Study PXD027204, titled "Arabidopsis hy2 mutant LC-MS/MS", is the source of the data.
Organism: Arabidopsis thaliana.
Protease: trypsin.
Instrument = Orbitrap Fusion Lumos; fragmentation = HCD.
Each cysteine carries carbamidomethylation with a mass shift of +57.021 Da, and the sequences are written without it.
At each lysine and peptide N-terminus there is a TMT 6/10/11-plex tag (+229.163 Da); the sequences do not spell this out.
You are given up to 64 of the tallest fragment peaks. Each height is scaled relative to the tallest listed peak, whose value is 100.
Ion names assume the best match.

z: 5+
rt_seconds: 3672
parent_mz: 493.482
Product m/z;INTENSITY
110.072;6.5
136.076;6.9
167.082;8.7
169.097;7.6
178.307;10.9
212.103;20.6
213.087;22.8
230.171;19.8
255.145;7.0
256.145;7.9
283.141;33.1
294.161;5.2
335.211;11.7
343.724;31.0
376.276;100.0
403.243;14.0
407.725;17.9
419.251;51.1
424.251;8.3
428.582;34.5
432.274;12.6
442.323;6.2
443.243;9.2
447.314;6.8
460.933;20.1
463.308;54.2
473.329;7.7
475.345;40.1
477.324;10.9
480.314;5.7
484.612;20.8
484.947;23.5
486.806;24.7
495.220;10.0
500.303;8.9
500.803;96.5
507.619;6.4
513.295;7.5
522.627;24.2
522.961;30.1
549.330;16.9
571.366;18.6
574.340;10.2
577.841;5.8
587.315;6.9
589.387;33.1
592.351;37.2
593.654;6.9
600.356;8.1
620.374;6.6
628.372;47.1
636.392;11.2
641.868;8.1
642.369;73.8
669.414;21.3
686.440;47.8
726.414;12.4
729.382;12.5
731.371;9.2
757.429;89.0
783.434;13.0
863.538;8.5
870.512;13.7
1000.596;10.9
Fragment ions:
mz,ion
376.28,y1
475.35,y2
589.39,y3
686.44,y4
343.72,y4 2+
863.54,b3
432.27,b3 2+
1000.60,b4
500.80,b4 2+
549.33,b5 2+
642.37,b6 2+
428.58,b6 3+
460.93,b7 3+
726.41,b8 2+
484.61,b8 3+
783.43,b9 2+
522.63,b9 3+
669.41,y4-NH3
335.21,y4-NH3 2+
169.10,internal PA
212.10,internal NP
213.09,internal PD
283.14,internal PAN
495.22,internal PANPD
110.07,immonium H
230.17,intact tag
484.95,b8 3+ iso1
522.96,b9 3+ iso1
Best candidate: KFEHPWPANPDPNVK (confident)
Chemical formula: C107[13C]12H178N25[15N]3O28
Calculated mass: 2462.3679 Da
Explained intensity: 58%
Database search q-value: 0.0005
Residues the ladder does not order: K1-E3, P10-D11